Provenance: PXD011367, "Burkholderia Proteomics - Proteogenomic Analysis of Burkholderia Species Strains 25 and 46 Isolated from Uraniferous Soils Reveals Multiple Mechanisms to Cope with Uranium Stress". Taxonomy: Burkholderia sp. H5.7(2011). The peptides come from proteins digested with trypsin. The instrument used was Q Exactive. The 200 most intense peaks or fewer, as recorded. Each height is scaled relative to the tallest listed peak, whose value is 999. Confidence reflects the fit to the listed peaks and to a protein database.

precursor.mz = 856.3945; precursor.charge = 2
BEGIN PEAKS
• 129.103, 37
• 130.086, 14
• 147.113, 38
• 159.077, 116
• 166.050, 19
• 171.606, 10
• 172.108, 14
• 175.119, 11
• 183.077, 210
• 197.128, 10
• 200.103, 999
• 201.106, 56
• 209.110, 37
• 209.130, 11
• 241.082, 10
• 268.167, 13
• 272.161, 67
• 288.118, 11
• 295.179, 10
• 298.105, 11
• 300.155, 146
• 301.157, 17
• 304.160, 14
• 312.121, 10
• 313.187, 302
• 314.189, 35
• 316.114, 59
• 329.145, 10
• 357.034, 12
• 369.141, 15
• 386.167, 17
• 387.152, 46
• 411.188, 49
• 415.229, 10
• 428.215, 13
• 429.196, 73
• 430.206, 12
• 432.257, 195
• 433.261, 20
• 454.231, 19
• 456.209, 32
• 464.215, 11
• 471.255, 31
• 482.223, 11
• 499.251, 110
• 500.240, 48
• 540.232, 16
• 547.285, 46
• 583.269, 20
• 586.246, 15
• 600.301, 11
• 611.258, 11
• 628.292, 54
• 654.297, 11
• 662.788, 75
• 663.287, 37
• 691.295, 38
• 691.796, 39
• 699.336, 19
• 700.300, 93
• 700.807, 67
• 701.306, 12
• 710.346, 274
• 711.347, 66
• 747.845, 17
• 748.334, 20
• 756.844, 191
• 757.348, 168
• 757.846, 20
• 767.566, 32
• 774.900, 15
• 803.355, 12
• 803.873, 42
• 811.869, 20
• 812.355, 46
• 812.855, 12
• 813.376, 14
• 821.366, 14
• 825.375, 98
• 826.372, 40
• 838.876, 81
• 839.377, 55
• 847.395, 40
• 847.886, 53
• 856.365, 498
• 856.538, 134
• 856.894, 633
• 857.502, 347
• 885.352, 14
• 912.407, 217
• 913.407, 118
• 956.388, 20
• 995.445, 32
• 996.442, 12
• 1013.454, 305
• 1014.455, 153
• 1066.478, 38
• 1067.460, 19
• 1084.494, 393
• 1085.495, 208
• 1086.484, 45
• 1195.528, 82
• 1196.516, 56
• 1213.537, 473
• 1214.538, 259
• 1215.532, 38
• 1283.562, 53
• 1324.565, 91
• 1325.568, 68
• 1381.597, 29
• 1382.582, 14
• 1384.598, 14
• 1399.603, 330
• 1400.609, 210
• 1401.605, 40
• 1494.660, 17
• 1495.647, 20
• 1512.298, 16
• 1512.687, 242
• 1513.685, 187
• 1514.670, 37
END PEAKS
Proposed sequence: AQIE[Carbamidomethyl]EATSDYDREK (90%)
Modifications: carbamidomethylation on E4
Calculated monoisotopic mass: 1710.7697 Da
Error: +2.8 ppm
Share of listed intensity explained: 73%
Bond coverage: 11 of 13
Precursor neutral mass: 1710.774 Da
Fragment matches: 129.10 y1-H2O | 130.09 y1-NH3 | 147.11 y1 | 172.11 a2 | 183.08 b2-NH3 | 200.10 b2 | 201.11 b2 M+1 | 272.16 int. IE[Carbamidomethyl]-CO | 288.12 int. E[Carbamidomethyl]E-CO | 295.18 b3-H2O | 298.11 int. E[Carbamidomethyl]E-H2O | 300.16 int. IE[Carbamidomethyl] | 301.16 int. IE[Carbamidomethyl] M+1 | 313.19 b3 | 314.19 b3 M+1 | 316.11 int. E[Carbamidomethyl]E | 369.14 int. E[Carbamidomethyl]EA-H2O | 387.15 int. E[Carbamidomethyl]EA | 411.19 int. IE[Carbamidomethyl]E-H2O | 415.23 y3-NH3 | 428.22 int. QIE[Carbamidomethyl] | 429.20 int. IE[Carbamidomethyl]E | 432.26 y3 | 433.26 y3 M+1 | 471.26 a4 | 482.22 b4-NH3 | 499.25 b4 | 547.29 y4 | 600.30 a5 | 628.29 b5 | 691.30 y11-H2O^2 | 691.80 y11-NH3^2 | 699.34 b6 | 700.30 y11^2 | 700.81 y11^2 M+1 | 701.31 y11^2 M+2 | 710.35 y5 | 711.35 y5 M+1 | 747.85 y12-H2O^2 | 748.33 y12-NH3^2 | 756.84 y12^2 | 757.35 y12^2 M+1 | 757.85 y12^2 M+2 | 811.87 y13-H2O^2 | 812.36 y13-NH3^2 | 812.86 y13-NH3^2 M+1 | 825.38 y6 | 826.37 y6 M+1 | 847.40 prec-H2O^2 | 847.89 prec-NH3^2 | 912.41 y7 | 913.41 y7 M+1 | 995.45 y8-H2O | 996.44 y8-H2O M+1 | 1013.45 y8 | 1014.46 y8 M+1 | 1066.48 y9-H2O | 1067.46 y9-NH3 | 1084.49 y9 | 1085.50 y9 M+1 | 1195.53 y10-H2O | 1196.52 y10-NH3 | 1213.54 y10 | 1214.54 y10 M+1 | 1215.53 y10 M+2 | 1381.60 y11-H2O | 1382.58 y11-NH3 | 1399.60 y11 | 1400.61 y11 M+1 | 1401.61 y11 M+2 | 1494.66 y12-H2O | 1495.65 y12-NH3 | 1512.69 y12 | 1513.69 y12 M+1